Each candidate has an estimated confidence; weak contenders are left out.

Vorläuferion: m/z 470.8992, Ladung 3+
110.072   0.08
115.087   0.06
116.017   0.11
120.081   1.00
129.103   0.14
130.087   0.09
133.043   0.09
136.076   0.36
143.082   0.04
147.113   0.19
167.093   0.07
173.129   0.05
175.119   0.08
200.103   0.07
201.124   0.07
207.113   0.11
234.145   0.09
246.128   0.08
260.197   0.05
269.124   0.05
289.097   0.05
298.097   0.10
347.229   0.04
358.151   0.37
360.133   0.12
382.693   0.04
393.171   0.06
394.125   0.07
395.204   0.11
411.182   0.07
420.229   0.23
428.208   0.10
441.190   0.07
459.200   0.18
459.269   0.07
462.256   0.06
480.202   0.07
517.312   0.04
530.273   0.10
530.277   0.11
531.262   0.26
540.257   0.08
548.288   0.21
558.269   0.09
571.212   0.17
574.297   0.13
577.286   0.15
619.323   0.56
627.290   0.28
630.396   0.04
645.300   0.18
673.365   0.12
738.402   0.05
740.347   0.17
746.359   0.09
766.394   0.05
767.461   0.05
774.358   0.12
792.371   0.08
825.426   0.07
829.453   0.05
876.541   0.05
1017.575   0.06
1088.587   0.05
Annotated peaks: 147.113 = y1+, 260.197 = y2+, 420.229 = y3+, 548.288 = y4+, 619.323 = y5+, 766.394 = y6+, 358.151 = b2+, 459.200 = b3+, 558.269 = b4+, 645.300 = b5+, 792.371 = b6+, 129.103 = y1-H2O+, 130.087 = y1-NH3+, 530.277 = y4-H2O+, 531.262 = y4-NH3+, 441.190 = b3-H2O+, 540.257 = b4-H2O+, 627.290 = b5-H2O+, 774.358 = b6-H2O+, 530.273 = a4+, 173.129 = int(TV-CO), 200.103 = int(AQ), 201.124 = int(TV), 289.097 = int(QC[+57.0215]), 360.133 = int(AQC[+57.0215]), 395.204 = int(H[+57.0215]TV), 110.072 = immonium H, 120.081 = immonium F, 133.043 = immonium C(cam), 136.076 = immonium Y
Rank 1: YH[+57.0215]TVSFAQC[+57.0215]IK (65%); alternatively [+57.0215]-YHTVSFAQC[+57.0215]IK (10%); alternatively something unlisted (25%)
Localization is not certain.
Observed mass: 1409.676 Da

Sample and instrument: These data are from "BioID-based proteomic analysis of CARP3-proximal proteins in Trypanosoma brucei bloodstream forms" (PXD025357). The specimen is from Trypanosoma brucei. Sample conditions: material: cells; time: bloodstream form. The digest was prepared with trypsin. The peptides were measured on Q Exactive. Fragment m/z values are singly charged equivalents where a charge could be assigned, and as recorded otherwise.